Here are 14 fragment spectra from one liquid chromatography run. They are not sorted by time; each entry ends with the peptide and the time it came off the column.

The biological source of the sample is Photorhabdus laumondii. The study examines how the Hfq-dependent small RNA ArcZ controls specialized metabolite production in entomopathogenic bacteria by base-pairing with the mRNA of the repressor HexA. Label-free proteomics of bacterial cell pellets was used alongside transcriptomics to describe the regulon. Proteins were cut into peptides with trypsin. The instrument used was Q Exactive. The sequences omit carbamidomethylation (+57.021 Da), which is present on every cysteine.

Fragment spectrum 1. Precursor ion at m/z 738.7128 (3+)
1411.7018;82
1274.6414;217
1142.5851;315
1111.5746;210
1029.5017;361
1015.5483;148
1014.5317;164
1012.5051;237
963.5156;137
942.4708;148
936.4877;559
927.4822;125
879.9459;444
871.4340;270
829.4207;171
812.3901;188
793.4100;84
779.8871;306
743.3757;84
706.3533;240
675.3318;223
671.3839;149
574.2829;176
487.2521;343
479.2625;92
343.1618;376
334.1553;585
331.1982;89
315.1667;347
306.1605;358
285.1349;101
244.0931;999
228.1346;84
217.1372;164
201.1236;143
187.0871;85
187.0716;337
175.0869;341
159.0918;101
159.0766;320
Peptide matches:
  DAGVLTVFHYVSLHTSPGGEK (confident, 99%)
Peaks accounted for:
1411.7018;82 [y13]
1274.6414;217 [y12]
1142.5851;315 [unknown]
1111.5746;210 [y11]
1029.5017;361 [unknown]
1015.5483;148 [unknown]
1014.5317;164 [y19²⁺]
1012.5051;237 [y10]
963.5156;137 [unknown]
942.4708;148 [unknown]
936.4877;559 [y17²⁺]
927.4822;125 [y17-H2O²⁺]
879.9459;444 [y16²⁺]
871.4340;270 [y16-NH3²⁺]
829.4207;171 [y15²⁺]
812.3901;188 [y8]
793.4100;84 [unknown]
779.8871;306 [y14²⁺]
743.3757;84 [unknown]
706.3533;240 [y13²⁺]
675.3318;223 [y7]
671.3839;149 [unknown]
574.2829;176 [y6]
487.2521;343 [y5]
479.2625;92 [unknown]
343.1618;376 [b4]
334.1553;585 [unknown]
331.1982;89 [unknown]
315.1667;347 [y3-H2O]
306.1605;358 [unknown]
285.1349;101 [int(FH)]
244.0931;999 [b3]
228.1346;84 [int(AGV)]
217.1372;164 [unknown]
201.1236;143 [int(TV)]
187.0871;85 [y4-NH3²⁺]
187.0716;337 [b2]
175.0869;341 [unknown]
159.0918;101 [unknown]
159.0766;320 [a2]
Likely interfering peptide: FWLSAGATYAFNK (2+, m/z 738.37): 334.1553 [b2] | 479.2625 [y4] | 743.3757 [y6] | 942.4708 [y9] | 1029.5017 [y10] | 1142.5851 [y11]
RT (min): 58.0

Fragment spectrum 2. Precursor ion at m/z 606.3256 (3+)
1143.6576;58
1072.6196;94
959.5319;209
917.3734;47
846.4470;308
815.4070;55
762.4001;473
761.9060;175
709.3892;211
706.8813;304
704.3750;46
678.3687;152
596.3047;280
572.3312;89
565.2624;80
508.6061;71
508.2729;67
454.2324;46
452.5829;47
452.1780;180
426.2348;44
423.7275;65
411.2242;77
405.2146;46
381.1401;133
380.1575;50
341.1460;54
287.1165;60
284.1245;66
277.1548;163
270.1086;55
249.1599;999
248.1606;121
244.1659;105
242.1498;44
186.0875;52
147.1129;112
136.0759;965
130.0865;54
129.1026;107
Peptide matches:
  YIQGPDALLHIGQYTK (confident, 99%)
Peaks accounted for:
1143.6576;58 [y10]
1072.6196;94 [y9]
959.5319;209 [y8]
917.3734;47 [unknown]
846.4470;308 [y7]
815.4070;55 [unknown]
762.4001;473 [y14-NH3²⁺]
761.9060;175 [y14-H2O²⁺]
709.3892;211 [y6]
706.8813;304 [y13²⁺]
704.3750;46 [unknown]
678.3687;152 [y12²⁺]
596.3047;280 [y5]
572.3312;89 [y10²⁺]
565.2624;80 [unknown]
508.6061;71 [unknown]
508.2729;67 [unknown]
454.2324;46 [unknown]
452.5829;47 [unknown]
452.1780;180 [unknown]
426.2348;44 [unknown]
423.7275;65 [y7²⁺]
411.2242;77 [y3]
405.2146;46 [b3]
381.1401;133 [unknown]
380.1575;50 [unknown]
341.1460;54 [int(GPDA)]
287.1165;60 [unknown]
284.1245;66 [int(PDA)]
277.1548;163 [b2]
270.1086;55 [int(GPD)]
249.1599;999 [a2]
248.1606;121 [y2]
244.1659;105 [unknown]
242.1498;44 [int(IQ)]
186.0875;52 [int(QG)]
147.1129;112 [y1]
136.0759;965 [Imm-Y]
130.0865;54 [y1-NH3]
129.1026;107 [y1-H2O]
RT (min): 50.1

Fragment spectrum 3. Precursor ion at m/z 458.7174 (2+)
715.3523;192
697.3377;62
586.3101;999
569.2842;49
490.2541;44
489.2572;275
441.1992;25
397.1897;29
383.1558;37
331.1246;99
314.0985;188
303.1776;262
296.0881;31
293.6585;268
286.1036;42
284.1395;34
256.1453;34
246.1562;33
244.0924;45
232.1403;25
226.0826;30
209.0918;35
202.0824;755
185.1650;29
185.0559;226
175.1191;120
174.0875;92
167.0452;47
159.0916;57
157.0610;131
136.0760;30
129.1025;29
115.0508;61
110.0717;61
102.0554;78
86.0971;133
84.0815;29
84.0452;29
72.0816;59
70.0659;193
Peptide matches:
  SNEPWGAR (confident, 99%)
Peaks accounted for:
715.3523;192 [y6]
697.3377;62 [y6-H2O]
586.3101;999 [y5]
569.2842;49 [y5-NH3]
490.2541;44 [y4 iso1]
489.2572;275 [y4]
441.1992;25 [unknown]
397.1897;29 [unknown]
383.1558;37 [unknown]
331.1246;99 [b3]
314.0985;188 [b3-NH3]
303.1776;262 [y3]
296.0881;31 [unknown]
293.6585;268 [y5²⁺]
286.1036;42 [unknown]
284.1395;34 [int(PW)]
256.1453;34 [int(PW-CO)]
246.1562;33 [y2]
244.0924;45 [int(NE)]
232.1403;25 [unknown]
226.0826;30 [int(NE-H2O)]
209.0918;35 [unknown]
202.0824;755 [b2]
185.1650;29 [unknown]
185.0559;226 [b2-NH3]
175.1191;120 [y1]
174.0875;92 [a2]
167.0452;47 [unknown]
159.0916;57 [Imm-W]
157.0610;131 [unknown]
136.0760;30 [unknown]
129.1025;29 [unknown]
115.0508;61 [unknown]
110.0717;61 [unknown]
102.0554;78 [Imm-E]
86.0971;133 [unknown]
84.0815;29 [unknown]
84.0452;29 [Imm-E-H2O]
72.0816;59 [unknown]
70.0659;193 [Imm-P]
RT (min): 19.2

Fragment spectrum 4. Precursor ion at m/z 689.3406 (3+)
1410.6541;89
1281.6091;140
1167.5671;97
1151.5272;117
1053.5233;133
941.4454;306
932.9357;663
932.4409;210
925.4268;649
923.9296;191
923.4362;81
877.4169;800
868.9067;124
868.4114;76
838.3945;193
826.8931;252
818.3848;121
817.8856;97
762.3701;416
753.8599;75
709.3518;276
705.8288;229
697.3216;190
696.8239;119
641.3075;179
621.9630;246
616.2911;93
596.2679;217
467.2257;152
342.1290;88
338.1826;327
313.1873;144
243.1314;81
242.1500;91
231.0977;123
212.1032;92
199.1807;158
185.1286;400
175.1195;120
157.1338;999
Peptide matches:
  ALQTELENNKSELEEYR (confident, 99%)
Peaks accounted for:
1410.6541;89 [y11]
1281.6091;140 [y10]
1167.5671;97 [y9]
1151.5272;117 [unknown]
1053.5233;133 [y8]
941.4454;306 [y15²⁺]
932.9357;663 [y15-NH3²⁺]
932.4409;210 [y15-H2O²⁺]
925.4268;649 [y7]
923.9296;191 [unknown]
923.4362;81 [unknown]
877.4169;800 [y14²⁺]
868.9067;124 [y14-NH3²⁺]
868.4114;76 [y14-H2O²⁺]
838.3945;193 [y6]
826.8931;252 [y13²⁺]
818.3848;121 [y13-NH3²⁺]
817.8856;97 [y13-H2O²⁺]
762.3701;416 [y12²⁺]
753.8599;75 [y12-NH3²⁺]
709.3518;276 [y5]
705.8288;229 [y11²⁺]
697.3216;190 [y11-NH3²⁺]
696.8239;119 [y11-H2O²⁺]
641.3075;179 [y10²⁺]
621.9630;246 [unknown]
616.2911;93 [unknown]
596.2679;217 [y4]
467.2257;152 [y3]
342.1290;88 [unknown]
338.1826;327 [y2]
313.1873;144 [b3]
243.1314;81 [int(EL)]
242.1500;91 [int(LQ)]
231.0977;123 [int(TE)]
212.1032;92 [unknown]
199.1807;158 [unknown]
185.1286;400 [b2]
175.1195;120 [y1]
157.1338;999 [a2]
RT (min): 32.0

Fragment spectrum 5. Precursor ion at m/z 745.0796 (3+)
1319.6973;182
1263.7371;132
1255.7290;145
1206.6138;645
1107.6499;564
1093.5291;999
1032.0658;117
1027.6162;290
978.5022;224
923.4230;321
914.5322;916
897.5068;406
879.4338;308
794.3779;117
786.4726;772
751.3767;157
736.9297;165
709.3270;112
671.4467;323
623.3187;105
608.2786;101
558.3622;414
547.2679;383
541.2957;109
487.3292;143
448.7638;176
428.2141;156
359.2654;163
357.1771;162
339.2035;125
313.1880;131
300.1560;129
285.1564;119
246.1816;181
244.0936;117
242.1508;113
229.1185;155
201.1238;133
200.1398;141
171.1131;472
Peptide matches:
  AVESVHQQVDLLQDIAQLVK (confident, 99%)
Peaks accounted for:
1319.6973;182 [b12]
1263.7371;132 [unknown]
1255.7290;145 [y11]
1206.6138;645 [b11]
1107.6499;564 [unknown]
1093.5291;999 [b10]
1032.0658;117 [y18²⁺]
1027.6162;290 [y9]
978.5022;224 [b9]
923.4230;321 [unknown]
914.5322;916 [y8]
897.5068;406 [y8-NH3]
879.4338;308 [b8]
794.3779;117 [unknown]
786.4726;772 [y7]
751.3767;157 [b7]
736.9297;165 [unknown]
709.3270;112 [unknown]
671.4467;323 [y6]
623.3187;105 [b6]
608.2786;101 [unknown]
558.3622;414 [y5]
547.2679;383 [b10²⁺]
541.2957;109 [unknown]
487.3292;143 [y4]
448.7638;176 [y8-H2O²⁺]
428.2141;156 [int(QDIA)]
359.2654;163 [y3]
357.1771;162 [int(LQD)]
339.2035;125 [unknown]
313.1880;131 [int(IAQ)]
300.1560;129 [b3]
285.1564;119 [unknown]
246.1816;181 [y2]
244.0936;117 [int(QD)]
242.1508;113 [int(LQ)]
229.1185;155 [int(VE)]
201.1238;133 [int(VE-CO)]
200.1398;141 [unknown]
171.1131;472 [b2]
RT (min): 73.2

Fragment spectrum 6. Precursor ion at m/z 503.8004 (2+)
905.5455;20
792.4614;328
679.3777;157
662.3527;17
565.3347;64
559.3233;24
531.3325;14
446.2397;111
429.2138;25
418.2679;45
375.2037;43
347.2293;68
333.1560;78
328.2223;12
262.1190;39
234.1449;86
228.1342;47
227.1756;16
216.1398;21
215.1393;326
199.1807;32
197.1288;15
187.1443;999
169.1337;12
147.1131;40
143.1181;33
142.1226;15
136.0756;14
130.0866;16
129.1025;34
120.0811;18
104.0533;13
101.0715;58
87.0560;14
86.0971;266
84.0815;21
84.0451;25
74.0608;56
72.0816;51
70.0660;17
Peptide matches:
  TLLNFAISK (confident, 99%)
Peaks accounted for:
905.5455;20 [y8]
792.4614;328 [y7]
679.3777;157 [y6]
662.3527;17 [y6-NH3]
565.3347;64 [y5]
559.3233;24 [unknown]
531.3325;14 [unknown]
446.2397;111 [int(LNFA)]
429.2138;25 [unknown]
418.2679;45 [y4]
375.2037;43 [int(LNF)]
347.2293;68 [y3]
333.1560;78 [int(NFA)]
328.2223;12 [b3]
262.1190;39 [int(NF)]
234.1449;86 [y2]
228.1342;47 [int(LN)]
227.1756;16 [int(LL)]
216.1398;21 [b2 iso1]
215.1393;326 [b2]
199.1807;32 [int(LL-CO)]
197.1288;15 [b2-H2O]
187.1443;999 [a2]
169.1337;12 [unknown]
147.1131;40 [y1]
143.1181;33 [unknown]
142.1226;15 [unknown]
136.0756;14 [unknown]
130.0866;16 [y1-NH3]
129.1025;34 [y1-H2O]
120.0811;18 [Imm-F]
104.0533;13 [unknown]
101.0715;58 [unknown]
87.0560;14 [Imm-N]
86.0971;266 [Imm-L/I]
84.0815;21 [Imm-K-NH3]
84.0451;25 [unknown]
74.0608;56 [a1]
72.0816;51 [unknown]
70.0660;17 [unknown]
RT (min): 49.5

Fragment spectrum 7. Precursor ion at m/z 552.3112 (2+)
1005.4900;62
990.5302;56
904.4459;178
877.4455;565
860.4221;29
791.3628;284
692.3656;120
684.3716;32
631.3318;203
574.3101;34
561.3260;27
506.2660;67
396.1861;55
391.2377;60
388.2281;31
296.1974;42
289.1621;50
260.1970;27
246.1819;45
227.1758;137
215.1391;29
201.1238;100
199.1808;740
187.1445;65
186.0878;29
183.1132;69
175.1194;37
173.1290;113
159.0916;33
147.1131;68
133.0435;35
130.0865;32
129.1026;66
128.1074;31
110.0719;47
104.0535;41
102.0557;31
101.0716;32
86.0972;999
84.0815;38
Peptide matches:
  LIGQSVDMLK (confident, 99%)
Peaks accounted for:
1005.4900;62 [unknown]
990.5302;56 [y9]
904.4459;178 [unknown]
877.4455;565 [y8]
860.4221;29 [y8-NH3]
791.3628;284 [unknown]
692.3656;120 [y6]
684.3716;32 [unknown]
631.3318;203 [unknown]
574.3101;34 [unknown]
561.3260;27 [unknown]
506.2660;67 [y4]
396.1861;55 [unknown]
391.2377;60 [y3]
388.2281;31 [unknown]
296.1974;42 [unknown]
289.1621;50 [unknown]
260.1970;27 [y2]
246.1819;45 [unknown]
227.1758;137 [b2]
215.1391;29 [unknown]
201.1238;100 [unknown]
199.1808;740 [a2]
187.1445;65 [unknown]
186.0878;29 [int(GQ)]
183.1132;69 [unknown]
175.1194;37 [unknown]
173.1290;113 [unknown]
159.0916;33 [unknown]
147.1131;68 [y1]
133.0435;35 [unknown]
130.0865;32 [y1-NH3]
129.1026;66 [y1-H2O]
128.1074;31 [unknown]
110.0719;47 [unknown]
104.0535;41 [Imm-M]
102.0557;31 [unknown]
101.0716;32 [Imm-Q]
86.0972;999 [Imm-L/I]
84.0815;38 [Imm-K-NH3]
RT (min): 37.5

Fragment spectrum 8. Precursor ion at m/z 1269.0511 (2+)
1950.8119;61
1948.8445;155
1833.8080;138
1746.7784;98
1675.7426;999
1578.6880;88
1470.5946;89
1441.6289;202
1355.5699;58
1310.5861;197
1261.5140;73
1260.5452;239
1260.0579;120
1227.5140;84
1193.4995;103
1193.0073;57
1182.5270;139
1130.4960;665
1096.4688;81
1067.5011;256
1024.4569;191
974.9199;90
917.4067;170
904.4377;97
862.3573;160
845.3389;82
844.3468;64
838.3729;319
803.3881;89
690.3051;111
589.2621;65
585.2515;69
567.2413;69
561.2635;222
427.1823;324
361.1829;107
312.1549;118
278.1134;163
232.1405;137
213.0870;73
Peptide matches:
  YNPDVDSAPHMQDYTLEAEEGR (confident, 99%)
Peaks accounted for:
1950.8119;61 [unknown]
1948.8445;155 [y17]
1833.8080;138 [y16]
1746.7784;98 [y15]
1675.7426;999 [y14]
1578.6880;88 [y13]
1470.5946;89 [b13]
1441.6289;202 [y12]
1355.5699;58 [b12]
1310.5861;197 [y11]
1261.5140;73 [unknown]
1260.5452;239 [prec-NH3²⁺]
1260.0579;120 [unknown]
1227.5140;84 [b11]
1193.4995;103 [unknown]
1193.0073;57 [unknown]
1182.5270;139 [y10]
1130.4960;665 [y20²⁺]
1096.4688;81 [b10]
1067.5011;256 [y9]
1024.4569;191 [unknown]
974.9199;90 [y17²⁺]
917.4067;170 [y16²⁺]
904.4377;97 [y8]
862.3573;160 [b8]
845.3389;82 [b8-NH3]
844.3468;64 [b8-H2O]
838.3729;319 [y14²⁺]
803.3881;89 [y7]
690.3051;111 [y6]
589.2621;65 [b5]
585.2515;69 [int(PDVDSA)]
567.2413;69 [unknown]
561.2635;222 [y5]
427.1823;324 [int(PDVD)]
361.1829;107 [y3]
312.1549;118 [int(PDV)]
278.1134;163 [b2]
232.1405;137 [y2]
213.0870;73 [int(PD)]
RT (min): 36.0

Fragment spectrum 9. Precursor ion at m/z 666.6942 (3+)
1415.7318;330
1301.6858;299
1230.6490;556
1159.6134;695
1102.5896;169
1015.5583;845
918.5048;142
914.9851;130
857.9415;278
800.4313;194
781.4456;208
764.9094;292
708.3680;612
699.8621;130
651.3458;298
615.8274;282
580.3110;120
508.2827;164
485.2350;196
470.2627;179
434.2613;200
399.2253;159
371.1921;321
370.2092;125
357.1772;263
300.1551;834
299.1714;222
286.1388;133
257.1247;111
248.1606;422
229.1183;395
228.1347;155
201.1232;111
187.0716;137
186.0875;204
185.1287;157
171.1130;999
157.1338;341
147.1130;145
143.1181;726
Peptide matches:
  VAIDAINAAGSPHSFLSVTK (confident, 99%)
Peaks accounted for:
1415.7318;330 [y14]
1301.6858;299 [y13]
1230.6490;556 [y12]
1159.6134;695 [y11]
1102.5896;169 [y10]
1015.5583;845 [y9]
918.5048;142 [y8]
914.9851;130 [unknown]
857.9415;278 [y17²⁺]
800.4313;194 [y16²⁺]
781.4456;208 [y7]
764.9094;292 [y15²⁺]
708.3680;612 [y14²⁺]
699.8621;130 [unknown]
651.3458;298 [y13²⁺]
615.8274;282 [y12²⁺]
580.3110;120 [y11²⁺]
508.2827;164 [y9²⁺]
485.2350;196 [unknown]
470.2627;179 [b5]
434.2613;200 [y4]
399.2253;159 [b4]
371.1921;321 [int(AIDA)]
370.2092;125 [int(AINA)]
357.1772;263 [unknown]
300.1551;834 [int(AID)]
299.1714;222 [int(AIN)]
286.1388;133 [unknown]
257.1247;111 [int(NAA)]
248.1606;422 [y2]
229.1183;395 [int(ID)]
228.1347;155 [int(IN)]
201.1232;111 [int(LS)]
187.0716;137 [int(DA)]
186.0875;204 [int(NA)]
185.1287;157 [int(AI)]
171.1130;999 [b2]
157.1338;341 [int(AI-CO)]
147.1130;145 [y1]
143.1181;726 [a2]
RT (min): 47.4

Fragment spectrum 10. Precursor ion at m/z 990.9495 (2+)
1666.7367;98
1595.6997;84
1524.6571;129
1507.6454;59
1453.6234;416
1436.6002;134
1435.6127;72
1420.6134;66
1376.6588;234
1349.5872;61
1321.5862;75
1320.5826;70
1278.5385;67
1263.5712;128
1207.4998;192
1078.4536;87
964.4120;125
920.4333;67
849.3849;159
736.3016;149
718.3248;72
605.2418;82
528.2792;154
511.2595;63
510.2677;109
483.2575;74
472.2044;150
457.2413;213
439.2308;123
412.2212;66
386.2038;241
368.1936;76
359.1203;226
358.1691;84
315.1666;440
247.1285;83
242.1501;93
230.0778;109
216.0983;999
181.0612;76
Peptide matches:
  SQVAAAPGHTNNDLDNELD (confident, 99%)
Peaks accounted for:
1666.7367;98 [y16]
1595.6997;84 [y15]
1524.6571;129 [y14]
1507.6454;59 [y14-NH3]
1453.6234;416 [y13]
1436.6002;134 [y13-NH3]
1435.6127;72 [y13-H2O]
1420.6134;66 [unknown]
1376.6588;234 [b14]
1349.5872;61 [unknown]
1321.5862;75 [unknown]
1320.5826;70 [unknown]
1278.5385;67 [unknown]
1263.5712;128 [b13]
1207.4998;192 [unknown]
1078.4536;87 [unknown]
964.4120;125 [unknown]
920.4333;67 [unknown]
849.3849;159 [unknown]
736.3016;149 [unknown]
718.3248;72 [y6]
605.2418;82 [y5]
528.2792;154 [b6]
511.2595;63 [unknown]
510.2677;109 [b6-H2O]
483.2575;74 [unknown]
472.2044;150 [y4-H2O]
457.2413;213 [b5]
439.2308;123 [b5-H2O]
412.2212;66 [unknown]
386.2038;241 [b4]
368.1936;76 [b4-H2O]
359.1203;226 [int(DNE)]
358.1691;84 [unknown]
315.1666;440 [b3]
247.1285;83 [y2]
242.1501;93 [int(VAA)]
230.0778;109 [int(ND)]
216.0983;999 [b2]
181.0612;76 [unknown]
RT (min): 24.7

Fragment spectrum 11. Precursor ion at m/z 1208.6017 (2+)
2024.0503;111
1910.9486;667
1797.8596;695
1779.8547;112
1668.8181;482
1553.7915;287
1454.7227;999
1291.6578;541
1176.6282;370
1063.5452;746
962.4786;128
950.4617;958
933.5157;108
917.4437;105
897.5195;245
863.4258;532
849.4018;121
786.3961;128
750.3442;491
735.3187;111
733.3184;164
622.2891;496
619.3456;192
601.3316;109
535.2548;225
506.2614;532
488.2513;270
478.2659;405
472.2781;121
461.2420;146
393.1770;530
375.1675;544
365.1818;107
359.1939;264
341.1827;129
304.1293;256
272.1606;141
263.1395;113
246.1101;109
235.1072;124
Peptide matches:
  FSSAIIEDVYDILSLQSCLDK (confident, 99%)
Peaks accounted for:
2024.0503;111 [unknown]
1910.9486;667 [y16]
1797.8596;695 [y15]
1779.8547;112 [y15-H2O]
1668.8181;482 [y14]
1553.7915;287 [unknown]
1454.7227;999 [y12]
1291.6578;541 [y11]
1176.6282;370 [y10]
1063.5452;746 [y9]
962.4786;128 [b9]
950.4617;958 [y8]
933.5157;108 [unknown]
917.4437;105 [unknown]
897.5195;245 [unknown]
863.4258;532 [unknown]
849.4018;121 [unknown]
786.3961;128 [unknown]
750.3442;491 [y6]
735.3187;111 [unknown]
733.3184;164 [y6-NH3]
622.2891;496 [y5]
619.3456;192 [b6]
601.3316;109 [b6-H2O]
535.2548;225 [y4]
506.2614;532 [b5]
488.2513;270 [b5-H2O]
478.2659;405 [a5]
472.2781;121 [unknown]
461.2420;146 [unknown]
393.1770;530 [b4]
375.1675;544 [b4-H2O]
365.1818;107 [a4]
359.1939;264 [int(SSAI)]
341.1827;129 [unknown]
304.1293;256 [b3-H2O]
272.1606;141 [int(SAI)]
263.1395;113 [int(VY)]
246.1101;109 [int(SSA)]
235.1072;124 [b2]
RT (min): 87.3

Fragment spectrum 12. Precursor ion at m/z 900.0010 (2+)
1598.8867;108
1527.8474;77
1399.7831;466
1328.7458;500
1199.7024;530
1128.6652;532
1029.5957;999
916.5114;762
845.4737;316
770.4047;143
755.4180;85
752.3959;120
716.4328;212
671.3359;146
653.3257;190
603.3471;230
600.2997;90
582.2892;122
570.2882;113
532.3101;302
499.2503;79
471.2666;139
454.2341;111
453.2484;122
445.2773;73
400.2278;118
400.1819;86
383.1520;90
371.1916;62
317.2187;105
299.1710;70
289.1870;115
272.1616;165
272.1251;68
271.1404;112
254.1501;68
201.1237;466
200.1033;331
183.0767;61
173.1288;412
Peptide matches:
  TVAQAEAVIAELASQGLK (confident, 99%)
Peaks accounted for:
1598.8867;108 [y16]
1527.8474;77 [y15]
1399.7831;466 [y14]
1328.7458;500 [y13]
1199.7024;530 [y12]
1128.6652;532 [y11]
1029.5957;999 [y10]
916.5114;762 [y9]
845.4737;316 [y8]
770.4047;143 [b8]
755.4180;85 [y15-H2O²⁺]
752.3959;120 [b8-H2O]
716.4328;212 [y7]
671.3359;146 [b7]
653.3257;190 [b7-H2O]
603.3471;230 [y6]
600.2997;90 [b6]
582.2892;122 [b6-H2O]
570.2882;113 [unknown]
532.3101;302 [y5]
499.2503;79 [unknown]
471.2666;139 [unknown]
454.2341;111 [b5-NH3]
453.2484;122 [b5-H2O]
445.2773;73 [y4]
400.2278;118 [unknown]
400.1819;86 [int(AQAE)]
383.1520;90 [unknown]
371.1916;62 [int(AEAV)]
317.2187;105 [y3]
299.1710;70 [int(VAQ)]
289.1870;115 [unknown]
272.1616;165 [b3]
272.1251;68 [int(AEA)]
271.1404;112 [int(AQA)]
254.1501;68 [b3-H2O]
201.1237;466 [b2]
200.1033;331 [int(AQ)]
183.0767;61 [unknown]
173.1288;412 [a2]
RT (min): 74.3

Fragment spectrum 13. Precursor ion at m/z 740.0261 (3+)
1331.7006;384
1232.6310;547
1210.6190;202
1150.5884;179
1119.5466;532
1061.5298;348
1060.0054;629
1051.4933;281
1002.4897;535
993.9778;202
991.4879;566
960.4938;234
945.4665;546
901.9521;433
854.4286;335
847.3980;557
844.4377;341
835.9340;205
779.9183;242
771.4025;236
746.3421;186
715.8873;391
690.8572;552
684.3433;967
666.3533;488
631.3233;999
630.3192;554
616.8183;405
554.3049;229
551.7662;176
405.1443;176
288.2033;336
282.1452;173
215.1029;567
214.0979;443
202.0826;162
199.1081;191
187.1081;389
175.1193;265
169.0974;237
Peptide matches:
  VDNSDEQVVIQHNWHELR (confident, 99%)
Peaks accounted for:
1331.7006;384 [y10]
1232.6310;547 [y9]
1210.6190;202 [unknown]
1150.5884;179 [unknown]
1119.5466;532 [y8]
1061.5298;348 [unknown]
1060.0054;629 [y17²⁺]
1051.4933;281 [y17-NH3²⁺]
1002.4897;535 [y16²⁺]
993.9778;202 [y16-NH3²⁺]
991.4879;566 [y7]
960.4938;234 [unknown]
945.4665;546 [y15²⁺]
901.9521;433 [y14²⁺]
854.4286;335 [y6]
847.3980;557 [unknown]
844.4377;341 [y13²⁺]
835.9340;205 [unknown]
779.9183;242 [y12²⁺]
771.4025;236 [y12-NH3²⁺]
746.3421;186 [unknown]
715.8873;391 [y11²⁺]
690.8572;552 [unknown]
684.3433;967 [unknown]
666.3533;488 [y10²⁺]
631.3233;999 [unknown]
630.3192;554 [unknown]
616.8183;405 [y9²⁺]
554.3049;229 [y4]
551.7662;176 [y8-NH3²⁺]
405.1443;176 [unknown]
288.2033;336 [y2]
282.1452;173 [unknown]
215.1029;567 [b2]
214.0979;443 [unknown]
202.0826;162 [int(NS)]
199.1081;191 [unknown]
187.1081;389 [a2]
175.1193;265 [y1]
169.0974;237 [unknown]
Likely interfering peptide: MSPTTITDPMQQK (2+, m/z 739.36): 631.3233 [y5] | 746.3421 [y6] | 847.3980 [b8] | 960.4938 [y8] | 1061.5298 [y9]
RT (min): 32.4

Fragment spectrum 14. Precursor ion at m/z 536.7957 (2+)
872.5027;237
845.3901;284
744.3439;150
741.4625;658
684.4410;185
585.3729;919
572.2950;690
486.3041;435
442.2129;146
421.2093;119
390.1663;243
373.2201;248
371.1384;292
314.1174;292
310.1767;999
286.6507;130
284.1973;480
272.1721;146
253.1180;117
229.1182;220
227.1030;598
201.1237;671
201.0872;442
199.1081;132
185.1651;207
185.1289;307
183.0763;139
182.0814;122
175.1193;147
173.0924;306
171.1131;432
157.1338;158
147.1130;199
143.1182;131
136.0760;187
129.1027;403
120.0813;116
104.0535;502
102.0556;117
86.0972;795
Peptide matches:
  EAMGVVLTPR (confident, 99%)
Peaks accounted for:
872.5027;237 [y8]
845.3901;284 [unknown]
744.3439;150 [unknown]
741.4625;658 [y7]
684.4410;185 [y6]
585.3729;919 [y5]
572.2950;690 [unknown]
486.3041;435 [y4]
442.2129;146 [unknown]
421.2093;119 [unknown]
390.1663;243 [unknown]
373.2201;248 [y3]
371.1384;292 [b4-H2O]
314.1174;292 [b3-H2O]
310.1767;999 [unknown]
286.6507;130 [unknown]
284.1973;480 [unknown]
272.1721;146 [y2]
253.1180;117 [unknown]
229.1182;220 [unknown]
227.1030;598 [unknown]
201.1237;671 [unknown]
201.0872;442 [b2]
199.1081;132 [int(TP)]
185.1651;207 [unknown]
185.1289;307 [unknown]
183.0763;139 [b2-H2O]
182.0814;122 [unknown]
175.1193;147 [y1]
173.0924;306 [a2]
171.1131;432 [int(TP-CO)]
157.1338;158 [unknown]
147.1130;199 [unknown]
143.1182;131 [unknown]
136.0760;187 [unknown]
129.1027;403 [unknown]
120.0813;116 [unknown]
104.0535;502 [Imm-M]
102.0556;117 [a1]
86.0972;795 [Imm-L/I]
RT (min): 33.4